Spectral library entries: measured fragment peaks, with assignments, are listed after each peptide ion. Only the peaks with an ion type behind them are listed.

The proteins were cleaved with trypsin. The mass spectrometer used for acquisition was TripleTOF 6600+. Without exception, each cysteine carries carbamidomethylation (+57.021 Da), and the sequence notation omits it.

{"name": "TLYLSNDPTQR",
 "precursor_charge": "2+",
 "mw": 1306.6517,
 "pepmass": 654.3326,
 "mz": [1093.533,930.464,817.377,378.200,187.143,501.283,1075.523,136.075,277.157,491.286,616.307,730.361,215.141,249.162],
 "i": [100,77,67,65,47,46,31,30,30,30,30,26,24,18],
 "assignment": ["y9","y8","y7","b3","a2","y4","y9-18","imm(Y)","int LY","b4","y5","y6","b2","int LY-28"]}
Confidence: 0.99